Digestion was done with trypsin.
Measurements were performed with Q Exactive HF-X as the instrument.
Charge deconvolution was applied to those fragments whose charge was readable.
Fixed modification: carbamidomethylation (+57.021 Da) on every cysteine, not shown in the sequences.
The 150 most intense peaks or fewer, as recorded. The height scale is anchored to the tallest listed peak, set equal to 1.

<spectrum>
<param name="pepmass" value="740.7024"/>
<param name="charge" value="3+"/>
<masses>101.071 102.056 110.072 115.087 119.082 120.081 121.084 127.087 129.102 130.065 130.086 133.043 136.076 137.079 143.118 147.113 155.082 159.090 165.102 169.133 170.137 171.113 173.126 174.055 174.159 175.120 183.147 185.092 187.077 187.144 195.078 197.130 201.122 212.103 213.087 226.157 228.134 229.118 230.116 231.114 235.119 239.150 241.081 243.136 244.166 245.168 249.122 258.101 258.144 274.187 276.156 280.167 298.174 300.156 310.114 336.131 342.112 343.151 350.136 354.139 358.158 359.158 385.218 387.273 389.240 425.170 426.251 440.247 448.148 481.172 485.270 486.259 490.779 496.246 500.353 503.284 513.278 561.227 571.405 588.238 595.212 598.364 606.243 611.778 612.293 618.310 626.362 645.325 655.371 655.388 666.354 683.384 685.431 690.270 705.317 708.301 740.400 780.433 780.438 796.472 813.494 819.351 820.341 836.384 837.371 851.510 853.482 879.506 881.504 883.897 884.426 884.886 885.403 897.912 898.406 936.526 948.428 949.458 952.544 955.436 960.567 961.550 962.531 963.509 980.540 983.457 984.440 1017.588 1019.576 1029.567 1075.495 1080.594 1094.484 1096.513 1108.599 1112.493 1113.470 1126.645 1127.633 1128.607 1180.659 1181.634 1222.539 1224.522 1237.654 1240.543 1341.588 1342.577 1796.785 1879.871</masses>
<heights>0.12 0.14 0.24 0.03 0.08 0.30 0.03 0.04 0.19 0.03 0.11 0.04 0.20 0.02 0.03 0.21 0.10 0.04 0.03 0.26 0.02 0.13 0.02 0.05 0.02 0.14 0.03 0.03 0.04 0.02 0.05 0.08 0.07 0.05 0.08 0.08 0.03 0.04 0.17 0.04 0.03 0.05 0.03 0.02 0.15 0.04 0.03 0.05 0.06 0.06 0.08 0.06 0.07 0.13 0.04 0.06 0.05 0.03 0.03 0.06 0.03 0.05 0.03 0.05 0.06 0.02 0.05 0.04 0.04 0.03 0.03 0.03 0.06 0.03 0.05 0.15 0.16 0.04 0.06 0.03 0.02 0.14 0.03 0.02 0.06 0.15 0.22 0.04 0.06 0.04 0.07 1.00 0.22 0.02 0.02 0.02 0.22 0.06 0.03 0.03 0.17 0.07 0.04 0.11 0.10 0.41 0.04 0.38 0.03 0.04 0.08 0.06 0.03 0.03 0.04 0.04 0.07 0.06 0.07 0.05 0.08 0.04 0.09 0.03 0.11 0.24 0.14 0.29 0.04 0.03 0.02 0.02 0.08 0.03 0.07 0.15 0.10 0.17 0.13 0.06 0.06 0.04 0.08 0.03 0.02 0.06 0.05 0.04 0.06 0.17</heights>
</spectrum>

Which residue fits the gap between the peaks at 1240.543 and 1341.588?
The residue mass of threonine (T) is 101.048, which matches the gap of 101.045.

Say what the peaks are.
y1	147.113
y2	276.156
y3	389.240
y4	503.284
y5	618.310
y6	836.384
y7	983.457
y8	1112.493
y9	1240.543
y10	1341.588
b3	385.218
b4	513.278
b5	626.362
b6	683.384
b7	780.433
b8	879.506
b9	980.540
b9(2+)	490.779
b10	1108.599
b11	1237.654
y1-18	129.102
y1-17	130.086
y2-18	258.144
y4-18	485.270
y4-17	486.259
y4-18(2+)	243.136
y6-17	819.351
y8-18	1094.484
y9-18	1222.539
y9-18(2+)	611.778
b2-17	239.150
b2-17(2+)	120.081
b4-17	496.246
b6-17	666.354
b9-18	962.531
a5	598.364
a6	655.388
a8	851.510
PVT-18 internal	280.167
PVT internal	298.174
TQE internal	359.158
W(diox)DN internal	448.148
FW(diox)D internal	481.172
W(diox)DNL internal	561.227
FW(diox)DN internal	595.212
imm(Q)	101.071
imm(E)	102.056
imm(W)	159.090

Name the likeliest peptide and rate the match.
VREQLGPVTQEFW(diox)DNLEK
Reliability: 90%
Lower-ranked matches: none in contention

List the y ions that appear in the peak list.
y1, y2, y3, y4, y5, y6, y7, y8, y9 and y10.